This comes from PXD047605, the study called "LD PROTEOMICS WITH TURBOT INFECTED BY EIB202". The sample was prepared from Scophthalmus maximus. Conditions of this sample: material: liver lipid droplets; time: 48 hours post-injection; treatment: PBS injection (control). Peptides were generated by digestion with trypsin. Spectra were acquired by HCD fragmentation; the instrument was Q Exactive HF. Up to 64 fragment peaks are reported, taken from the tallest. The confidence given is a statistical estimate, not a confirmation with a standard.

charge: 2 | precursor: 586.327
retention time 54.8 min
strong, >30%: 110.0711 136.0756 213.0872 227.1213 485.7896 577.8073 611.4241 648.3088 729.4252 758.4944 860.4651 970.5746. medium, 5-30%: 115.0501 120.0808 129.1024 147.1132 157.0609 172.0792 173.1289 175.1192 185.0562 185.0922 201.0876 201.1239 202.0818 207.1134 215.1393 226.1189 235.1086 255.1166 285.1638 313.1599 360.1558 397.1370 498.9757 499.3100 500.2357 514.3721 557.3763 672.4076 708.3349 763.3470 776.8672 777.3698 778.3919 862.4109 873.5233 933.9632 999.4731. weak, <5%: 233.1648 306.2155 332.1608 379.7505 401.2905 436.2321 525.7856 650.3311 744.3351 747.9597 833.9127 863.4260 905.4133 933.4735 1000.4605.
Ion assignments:
120.0808 → Imm-F
175.1192 → y1
185.0562 → b2-NH3
202.0818 → b2
306.2155 → y5^2
360.1558 → internal PDF
379.7505 → y6^2
397.1370 → b4-NH3
401.2905 → y3
485.7896 → y8^2
514.3721 → y4
611.4241 → y5
758.4944 → y6
873.5233 → y7
970.5746 → y8
Call: SNPDFPILIR [very strong, 99%]
Modifications: none; Theoretical neutral mass: 1170.6397 Da; Share of listed intensity explained: 30%; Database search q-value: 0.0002; Neutral mass: 1170.639 Da; Residues the ladder does not order: S1-N2